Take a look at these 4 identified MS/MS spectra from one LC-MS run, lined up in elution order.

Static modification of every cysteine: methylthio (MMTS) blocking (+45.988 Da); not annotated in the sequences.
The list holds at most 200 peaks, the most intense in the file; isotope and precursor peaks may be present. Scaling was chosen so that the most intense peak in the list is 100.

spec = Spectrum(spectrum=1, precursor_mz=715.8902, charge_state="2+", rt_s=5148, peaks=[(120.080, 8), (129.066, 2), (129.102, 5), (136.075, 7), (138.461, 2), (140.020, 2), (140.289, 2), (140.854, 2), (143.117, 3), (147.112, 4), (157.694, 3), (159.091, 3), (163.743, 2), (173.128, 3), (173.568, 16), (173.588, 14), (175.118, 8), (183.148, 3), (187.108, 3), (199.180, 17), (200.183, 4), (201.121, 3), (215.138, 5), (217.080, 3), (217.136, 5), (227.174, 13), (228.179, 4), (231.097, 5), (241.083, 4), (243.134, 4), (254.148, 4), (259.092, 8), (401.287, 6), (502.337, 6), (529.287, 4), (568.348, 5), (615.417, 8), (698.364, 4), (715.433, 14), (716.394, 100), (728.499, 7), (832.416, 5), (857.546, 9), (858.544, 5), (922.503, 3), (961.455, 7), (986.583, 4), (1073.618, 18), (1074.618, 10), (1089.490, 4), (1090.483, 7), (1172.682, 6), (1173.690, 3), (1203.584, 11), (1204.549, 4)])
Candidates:
1) EEVSEEILTILR: 99%
Intensity explained: 25% | Cleavages seen: 9 of 11
Matched peaks:
175.12 → y1
231.10 → a2
241.08 → b2-H2O
259.09 → b2
401.29 → y3
502.34 → y4
615.42 → y5
728.50 → y6
857.55 → y7
858.54 → y7 M+1
986.58 → y8
1073.62 → y9
1074.62 → y9 M+1
1172.68 → y10
1173.69 → y10 M+1

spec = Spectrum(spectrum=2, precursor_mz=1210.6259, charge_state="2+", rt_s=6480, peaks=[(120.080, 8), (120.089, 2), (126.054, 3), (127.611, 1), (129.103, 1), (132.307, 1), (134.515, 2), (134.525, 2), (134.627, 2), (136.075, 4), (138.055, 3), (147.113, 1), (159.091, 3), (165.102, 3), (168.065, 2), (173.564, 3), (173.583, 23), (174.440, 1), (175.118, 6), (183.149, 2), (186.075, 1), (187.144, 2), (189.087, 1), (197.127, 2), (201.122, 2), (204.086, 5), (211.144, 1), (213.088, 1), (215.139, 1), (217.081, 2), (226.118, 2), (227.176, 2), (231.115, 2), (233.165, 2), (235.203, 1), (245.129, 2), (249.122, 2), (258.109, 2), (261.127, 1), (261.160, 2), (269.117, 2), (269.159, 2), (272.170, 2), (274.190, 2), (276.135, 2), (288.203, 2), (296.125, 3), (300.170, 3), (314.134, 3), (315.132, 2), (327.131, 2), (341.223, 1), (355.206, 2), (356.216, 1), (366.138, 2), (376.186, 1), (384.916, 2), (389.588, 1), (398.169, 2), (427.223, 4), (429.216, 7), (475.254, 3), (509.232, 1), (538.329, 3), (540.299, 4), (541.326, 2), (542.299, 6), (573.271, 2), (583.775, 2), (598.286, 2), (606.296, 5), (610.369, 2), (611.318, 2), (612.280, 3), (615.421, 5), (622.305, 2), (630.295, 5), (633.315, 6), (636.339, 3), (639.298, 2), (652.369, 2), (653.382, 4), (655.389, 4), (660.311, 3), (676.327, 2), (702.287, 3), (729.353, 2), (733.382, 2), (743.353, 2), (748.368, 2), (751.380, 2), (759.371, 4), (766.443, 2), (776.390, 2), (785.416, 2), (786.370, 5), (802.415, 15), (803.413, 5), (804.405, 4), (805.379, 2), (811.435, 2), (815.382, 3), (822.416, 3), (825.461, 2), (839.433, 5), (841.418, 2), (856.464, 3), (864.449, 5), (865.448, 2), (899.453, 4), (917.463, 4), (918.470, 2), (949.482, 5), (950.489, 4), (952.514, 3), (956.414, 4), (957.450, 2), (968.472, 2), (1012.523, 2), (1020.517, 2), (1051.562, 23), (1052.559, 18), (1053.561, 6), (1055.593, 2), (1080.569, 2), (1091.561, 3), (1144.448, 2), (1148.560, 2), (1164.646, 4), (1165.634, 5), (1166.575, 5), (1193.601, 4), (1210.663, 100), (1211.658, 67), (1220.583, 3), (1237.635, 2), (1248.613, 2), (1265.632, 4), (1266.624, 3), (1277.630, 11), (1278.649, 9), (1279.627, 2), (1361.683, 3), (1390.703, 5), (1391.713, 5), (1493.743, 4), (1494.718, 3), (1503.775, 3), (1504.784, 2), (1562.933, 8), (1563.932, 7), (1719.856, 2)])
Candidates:
1) EFTPSELLLIGEAAFPVMVNDK: 90%
Intensity explained: 18% | Cleavages seen: 12 of 21
Matched peaks:
120.08 → immonium F
129.10 → y1-H2O
147.11 → y1
249.12 → a2
258.11 → int(GEA)
296.13 → int(PSE-H2O)
314.13 → int(PSE)
356.22 → int(ELL)
376.19 → y3
427.22 → int(PSEL)
475.25 → y4
606.30 → y5
786.37 → b7-H2O
802.42 → y7
803.41 → y7 M+1
856.46 → y16-H2O²⁺
899.45 → b8-H2O
917.46 → b8
918.47 → b8 M+1
949.48 → y8
950.49 → y8 M+1
1012.52 → b9-H2O
1020.52 → y9
1091.56 → y10
1220.58 → y11
1277.63 → y12
1390.70 → y13
1391.71 → y13 M+1
1503.78 → y14
1504.78 → y14 M+1

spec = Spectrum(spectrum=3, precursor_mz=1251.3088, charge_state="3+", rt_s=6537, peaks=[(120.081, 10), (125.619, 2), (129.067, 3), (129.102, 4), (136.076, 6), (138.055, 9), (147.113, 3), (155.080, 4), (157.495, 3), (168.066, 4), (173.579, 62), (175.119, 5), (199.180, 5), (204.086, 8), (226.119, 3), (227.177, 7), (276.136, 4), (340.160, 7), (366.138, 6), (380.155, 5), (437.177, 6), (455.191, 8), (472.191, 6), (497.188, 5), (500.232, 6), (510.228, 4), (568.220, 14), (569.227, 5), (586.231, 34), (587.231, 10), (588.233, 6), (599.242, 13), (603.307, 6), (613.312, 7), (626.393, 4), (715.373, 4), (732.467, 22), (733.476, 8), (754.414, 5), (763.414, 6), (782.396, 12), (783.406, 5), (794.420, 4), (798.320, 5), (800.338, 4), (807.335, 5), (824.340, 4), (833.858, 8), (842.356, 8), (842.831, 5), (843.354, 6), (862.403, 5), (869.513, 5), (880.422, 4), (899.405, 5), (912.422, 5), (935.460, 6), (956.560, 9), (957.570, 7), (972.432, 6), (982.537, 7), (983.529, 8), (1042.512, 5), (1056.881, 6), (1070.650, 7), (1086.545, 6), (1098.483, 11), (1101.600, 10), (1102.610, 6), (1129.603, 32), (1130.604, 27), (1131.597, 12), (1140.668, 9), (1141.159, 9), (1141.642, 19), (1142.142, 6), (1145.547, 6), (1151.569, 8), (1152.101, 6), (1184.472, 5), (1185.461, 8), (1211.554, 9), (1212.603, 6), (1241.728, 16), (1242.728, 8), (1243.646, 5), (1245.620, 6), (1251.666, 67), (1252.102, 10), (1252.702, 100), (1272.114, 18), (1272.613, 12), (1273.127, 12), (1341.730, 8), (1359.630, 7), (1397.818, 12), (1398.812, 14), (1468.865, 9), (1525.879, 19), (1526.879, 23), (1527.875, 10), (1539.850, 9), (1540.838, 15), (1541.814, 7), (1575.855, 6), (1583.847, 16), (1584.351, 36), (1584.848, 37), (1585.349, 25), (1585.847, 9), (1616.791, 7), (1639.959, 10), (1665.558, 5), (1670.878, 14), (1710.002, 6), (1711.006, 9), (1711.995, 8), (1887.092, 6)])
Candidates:
1) MDGGPGAPGSGDNAPTTEALFVALGAGVTALSHPLLYVK: 90%
Intensity explained: 32% | Cleavages seen: 10 of 38
Matched peaks:
120.08 → immonium F
129.10 → y1-H2O
136.08 → immonium Y
147.11 → y1
226.12 → int(PGA)
497.19 → b6-H2O
568.22 → b7-H2O
569.23 → b7-H2O M+1
586.23 → b7
587.23 → b7 M+1
588.23 → b7 M+2
732.47 → y6
733.48 → y6 M+1
956.56 → y8
957.57 → y8 M+1
1184.47 → b14
1241.73 → y11
1242.73 → y11 M+1
1397.82 → y13
1398.81 → y13 M+1
1468.87 → y14
1525.88 → y15
1526.88 → y15 M+1
1527.88 → y15 M+2
1583.85 → y32²⁺
1584.35 → y32²⁺ M+1
1584.85 → y32²⁺ M+2
1585.35 → y32²⁺ M+3
1710.00 → y17
1711.01 → y17 M+1
1712.00 → y17 M+2

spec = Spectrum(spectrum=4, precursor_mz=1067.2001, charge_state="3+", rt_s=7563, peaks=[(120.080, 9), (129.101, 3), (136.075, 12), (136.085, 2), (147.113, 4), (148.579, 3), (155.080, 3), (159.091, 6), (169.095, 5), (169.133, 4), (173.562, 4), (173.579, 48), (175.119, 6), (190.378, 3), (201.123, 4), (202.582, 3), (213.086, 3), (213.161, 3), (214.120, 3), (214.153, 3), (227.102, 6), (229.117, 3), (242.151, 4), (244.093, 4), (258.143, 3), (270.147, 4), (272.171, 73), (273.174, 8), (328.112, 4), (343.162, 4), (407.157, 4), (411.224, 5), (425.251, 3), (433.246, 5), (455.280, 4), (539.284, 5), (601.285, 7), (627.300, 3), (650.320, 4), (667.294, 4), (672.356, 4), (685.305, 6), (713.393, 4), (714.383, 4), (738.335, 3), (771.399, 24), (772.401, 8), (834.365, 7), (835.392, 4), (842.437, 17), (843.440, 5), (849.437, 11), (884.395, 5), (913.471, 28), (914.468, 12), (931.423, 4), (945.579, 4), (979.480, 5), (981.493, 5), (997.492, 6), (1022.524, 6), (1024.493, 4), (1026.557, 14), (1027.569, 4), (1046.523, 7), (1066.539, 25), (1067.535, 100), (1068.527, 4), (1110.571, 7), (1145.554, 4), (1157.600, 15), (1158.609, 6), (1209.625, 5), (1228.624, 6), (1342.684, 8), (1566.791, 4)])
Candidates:
1) ESEPELAQLLVDQIYENAMIAAGLVDDPR: 99%
Intensity explained: 51% | Cleavages seen: 16 of 28
Matched peaks:
136.08 → immonium Y
175.12 → y1
213.09 → int(DP)
213.16 → int(LV)
214.15 → int(QL-CO)
227.10 → int(EP)
242.15 → int(QL)
244.09 → int(DQ)
272.17 → y2
273.17 → y2 M+1
328.11 → b3-H2O
343.16 → int(VDQ)
407.16 → int(YEN)
411.22 → int(PELA)
539.28 → int(PELAQ)
601.29 → y5
667.29 → b6-H2O
685.31 → b6
714.38 → y6
738.34 → b7-H2O
771.40 → y7
772.40 → y7 M+1
842.44 → y8
843.44 → y8 M+1
884.40 → b8
913.47 → y9
914.47 → y9 M+1
979.48 → b9-H2O
997.49 → b9
1026.56 → y10
1027.57 → y10 M+1
1110.57 → b10
1157.60 → y11
1158.61 → y11 M+1
1209.63 → b11
1228.62 → y12
1342.68 → y13

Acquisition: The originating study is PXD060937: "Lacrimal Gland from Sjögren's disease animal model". The sample was taken from Mus musculus. Recorded for this sample: material: lacrimal gland; strain: NOR/LtJ (NOD-derived); health: Sjögren's disease model (dry eye); time: 38 weeks of age; extract: urea lysate, S-Trap tryptic digest. Digestion of the proteins employed trypsin. Instrument: Orbitrap Fusion ETD (fragmentation by HCD).